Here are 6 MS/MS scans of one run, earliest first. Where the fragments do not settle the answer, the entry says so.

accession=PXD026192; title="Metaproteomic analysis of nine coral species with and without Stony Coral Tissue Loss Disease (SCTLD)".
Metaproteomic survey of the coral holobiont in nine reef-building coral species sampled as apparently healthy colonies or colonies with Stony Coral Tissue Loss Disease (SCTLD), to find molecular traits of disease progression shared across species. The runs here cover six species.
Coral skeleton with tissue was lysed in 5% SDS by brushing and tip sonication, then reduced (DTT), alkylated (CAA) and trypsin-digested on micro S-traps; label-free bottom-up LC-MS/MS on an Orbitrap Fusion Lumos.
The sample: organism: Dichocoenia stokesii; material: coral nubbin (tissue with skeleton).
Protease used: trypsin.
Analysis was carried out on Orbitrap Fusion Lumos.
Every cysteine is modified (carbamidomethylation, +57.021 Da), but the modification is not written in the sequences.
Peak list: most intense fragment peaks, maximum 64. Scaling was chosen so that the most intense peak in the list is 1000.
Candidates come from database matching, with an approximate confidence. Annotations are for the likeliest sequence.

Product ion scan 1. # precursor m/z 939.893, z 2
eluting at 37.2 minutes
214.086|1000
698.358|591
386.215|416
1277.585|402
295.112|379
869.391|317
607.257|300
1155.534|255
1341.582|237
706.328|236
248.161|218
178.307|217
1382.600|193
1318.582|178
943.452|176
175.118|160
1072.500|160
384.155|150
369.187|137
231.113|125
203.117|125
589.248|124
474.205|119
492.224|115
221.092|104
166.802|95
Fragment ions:
y2+	248.161
y5+	607.257
y6+	706.328
y7+	869.391
y11+	1341.582
b2+	295.112
y5-H2O+	589.248
y11-CH4SO+	1277.585
b2-CH4SO+	231.113
Call: FM(ox)QDPM(ox)EVYVDDETK
Chance of being right: 0.98
PTMs: oxidation on M2 and oxidation on M6; Calculated mass: 1877.7699 Da

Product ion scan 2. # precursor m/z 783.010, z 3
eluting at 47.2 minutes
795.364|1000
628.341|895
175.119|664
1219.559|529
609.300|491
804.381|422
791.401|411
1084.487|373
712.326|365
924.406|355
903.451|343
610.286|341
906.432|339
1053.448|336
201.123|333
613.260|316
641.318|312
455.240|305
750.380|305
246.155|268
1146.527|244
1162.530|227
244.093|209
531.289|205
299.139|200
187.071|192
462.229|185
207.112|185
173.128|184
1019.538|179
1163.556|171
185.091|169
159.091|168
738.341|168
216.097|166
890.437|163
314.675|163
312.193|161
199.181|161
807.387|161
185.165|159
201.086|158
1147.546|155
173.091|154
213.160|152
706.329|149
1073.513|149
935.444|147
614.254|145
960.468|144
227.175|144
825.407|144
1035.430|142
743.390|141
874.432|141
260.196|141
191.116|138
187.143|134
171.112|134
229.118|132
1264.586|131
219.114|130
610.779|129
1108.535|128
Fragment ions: none
Call: unassigned
Several fragments fit a peptide of similar m/z: AFVHWYVGEGM(ox)EEGEFSEAR (3+, m/z 782.68): y1+ 175.119, b2+ 219.114, y2+ 246.155, b4+ 455.240, y4+ 462.229, y5+ 609.300, b5+ 641.318, y6+ 738.341, y7+ 795.364, b6+ 804.381, b7+ 903.451, y8+ 924.406, b8+ 960.468, y9+ 1053.448

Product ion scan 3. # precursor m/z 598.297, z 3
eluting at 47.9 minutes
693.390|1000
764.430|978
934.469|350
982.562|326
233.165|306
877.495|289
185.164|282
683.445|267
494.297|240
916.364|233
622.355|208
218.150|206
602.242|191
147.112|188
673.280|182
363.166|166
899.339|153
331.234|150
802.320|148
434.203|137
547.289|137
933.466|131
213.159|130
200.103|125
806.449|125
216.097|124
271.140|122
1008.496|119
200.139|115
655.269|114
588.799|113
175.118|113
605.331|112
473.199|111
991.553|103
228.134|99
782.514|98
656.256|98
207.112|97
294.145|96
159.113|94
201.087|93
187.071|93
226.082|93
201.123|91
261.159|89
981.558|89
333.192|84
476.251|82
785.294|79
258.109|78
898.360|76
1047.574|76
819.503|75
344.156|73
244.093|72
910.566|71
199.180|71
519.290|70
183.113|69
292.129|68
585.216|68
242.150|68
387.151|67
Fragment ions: none
Call: none found

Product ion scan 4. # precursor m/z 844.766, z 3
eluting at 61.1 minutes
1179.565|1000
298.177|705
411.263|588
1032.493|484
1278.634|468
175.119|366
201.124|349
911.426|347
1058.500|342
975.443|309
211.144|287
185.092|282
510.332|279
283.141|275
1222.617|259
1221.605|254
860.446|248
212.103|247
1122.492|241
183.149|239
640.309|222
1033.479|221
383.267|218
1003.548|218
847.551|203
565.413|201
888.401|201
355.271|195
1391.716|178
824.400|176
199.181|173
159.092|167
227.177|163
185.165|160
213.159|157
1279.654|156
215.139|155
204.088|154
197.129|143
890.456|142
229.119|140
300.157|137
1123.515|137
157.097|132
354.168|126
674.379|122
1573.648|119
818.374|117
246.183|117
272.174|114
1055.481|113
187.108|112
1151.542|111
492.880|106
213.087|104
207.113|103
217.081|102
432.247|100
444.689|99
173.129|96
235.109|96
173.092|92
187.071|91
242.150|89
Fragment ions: none
Call: no peptide assigned

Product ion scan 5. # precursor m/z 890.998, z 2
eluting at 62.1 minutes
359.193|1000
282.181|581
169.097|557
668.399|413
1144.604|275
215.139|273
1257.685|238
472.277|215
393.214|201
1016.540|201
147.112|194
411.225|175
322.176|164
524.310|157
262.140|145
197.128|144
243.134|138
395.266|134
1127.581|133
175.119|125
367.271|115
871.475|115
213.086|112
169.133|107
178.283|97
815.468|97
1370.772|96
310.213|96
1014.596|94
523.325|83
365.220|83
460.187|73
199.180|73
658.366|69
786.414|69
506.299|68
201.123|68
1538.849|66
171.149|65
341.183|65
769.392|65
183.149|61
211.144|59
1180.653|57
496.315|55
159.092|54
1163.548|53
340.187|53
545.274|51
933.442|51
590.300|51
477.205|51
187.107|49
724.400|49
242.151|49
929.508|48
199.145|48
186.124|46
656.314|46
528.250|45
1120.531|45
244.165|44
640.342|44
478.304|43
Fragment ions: none
Call: not identified

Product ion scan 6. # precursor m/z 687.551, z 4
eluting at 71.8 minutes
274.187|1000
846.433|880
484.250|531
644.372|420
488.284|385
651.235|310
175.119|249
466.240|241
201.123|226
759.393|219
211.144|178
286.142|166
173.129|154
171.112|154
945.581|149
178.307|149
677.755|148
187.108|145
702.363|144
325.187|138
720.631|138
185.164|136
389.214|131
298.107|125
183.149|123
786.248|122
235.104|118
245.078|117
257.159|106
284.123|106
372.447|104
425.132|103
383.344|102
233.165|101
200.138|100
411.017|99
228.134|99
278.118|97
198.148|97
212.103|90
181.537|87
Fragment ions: none
Call: unidentified